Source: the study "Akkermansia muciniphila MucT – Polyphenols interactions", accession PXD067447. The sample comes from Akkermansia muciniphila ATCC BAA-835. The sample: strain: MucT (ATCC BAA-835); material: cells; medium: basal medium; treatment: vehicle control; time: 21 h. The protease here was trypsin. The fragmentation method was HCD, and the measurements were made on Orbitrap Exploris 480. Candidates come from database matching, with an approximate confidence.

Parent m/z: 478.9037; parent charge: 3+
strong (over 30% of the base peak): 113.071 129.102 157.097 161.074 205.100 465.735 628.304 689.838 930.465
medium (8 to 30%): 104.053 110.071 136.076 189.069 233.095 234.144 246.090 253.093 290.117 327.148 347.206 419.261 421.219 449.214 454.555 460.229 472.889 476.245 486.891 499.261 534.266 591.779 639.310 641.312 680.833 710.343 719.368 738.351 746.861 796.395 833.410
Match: IRNDEPAYETAR - 99%
Molecular formula: C60H95N19O22
Calculated monoisotopic mass: 1433.6899 Da
Protein's organism: Akkermansia muciniphila
Residues whose order the peaks leave open: I1-D4, T10-R12
Assigned peaks:
  347.21 y3
  476.25 y4
  639.31 y5
  710.34 y6
  499.26 b4
  628.30 b5
  796.40 b7
  136.08 imm. Y
Probably co-isolated: GMTMNPVDHPNGGGEGKSK/4 at m/z 478.97, with b2 189.07, y2 234.14, b3 290.12, y4 419.26, y8 719.37, y9 833.41, y10 930.47